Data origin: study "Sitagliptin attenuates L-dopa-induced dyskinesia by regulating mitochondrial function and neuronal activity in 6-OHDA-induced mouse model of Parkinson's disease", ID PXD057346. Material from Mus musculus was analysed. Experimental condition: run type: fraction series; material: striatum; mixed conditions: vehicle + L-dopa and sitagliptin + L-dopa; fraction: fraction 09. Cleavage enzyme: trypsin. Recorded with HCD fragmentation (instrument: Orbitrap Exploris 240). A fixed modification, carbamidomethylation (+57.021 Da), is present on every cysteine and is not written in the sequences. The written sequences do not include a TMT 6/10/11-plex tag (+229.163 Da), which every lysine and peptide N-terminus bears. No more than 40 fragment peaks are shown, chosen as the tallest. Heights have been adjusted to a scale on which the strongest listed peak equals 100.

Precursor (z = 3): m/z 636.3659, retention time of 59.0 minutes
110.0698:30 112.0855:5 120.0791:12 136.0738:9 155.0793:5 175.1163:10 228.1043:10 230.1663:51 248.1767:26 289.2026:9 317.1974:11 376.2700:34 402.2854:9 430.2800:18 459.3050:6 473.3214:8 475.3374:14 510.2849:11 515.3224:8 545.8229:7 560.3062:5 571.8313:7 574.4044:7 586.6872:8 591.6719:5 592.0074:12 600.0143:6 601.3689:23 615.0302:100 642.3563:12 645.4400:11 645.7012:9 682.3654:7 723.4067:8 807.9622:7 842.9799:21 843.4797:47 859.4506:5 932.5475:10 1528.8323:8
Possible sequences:
- SLM(+15.99)ELRGTEAVVK (confidence 99%)
PTMs: oxidation on M3; Chemical formula: C77[13C]8H149N19[15N]2O25S; Precursor mass error: -10.7 ppm; Intensity explained: 51%; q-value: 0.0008; Protein match: Plasma membrane calcium-transporting ATPase 2 (Atp2b2, Q9R0K7); Residues: 33-45; Protein's organism: Mus musculus; Residues the ladder does not order: M3-E4, L5-R6, G7-E9
Explained peaks:
110.0698 30 none
112.0855 5 imm(R-NH3)
120.0791 12 none
136.0738 9 none
155.0793 5 none
175.1163 10 none
228.1043 10 none
230.1663 51 intact tag
248.1767 26 none
289.2026 9 a1
317.1974 11 b1
376.2700 34 y1
402.2854 9 a2
430.2800 18 b2
459.3050 6 none
473.3214 8 none
475.3374 14 y2
510.2849 11 none
515.3224 8 none
545.8229 7 none
560.3062 5 none
571.8313 7 none
574.4044 7 y3
586.6872 8 none
591.6719 5 none
592.0074 12 none
600.0143 6 none
601.3689 23 y9(2+)
615.0302 100 precursor-CH4SO(3+)
642.3563 12 b4-CH4SO
645.4400 11 y4
645.7012 9 none
682.3654 7 none
723.4067 8 none
807.9622 7 none
842.9799 21 none
843.4797 47 none
859.4506 5 none
932.5475 10 y7
1528.8323 8 none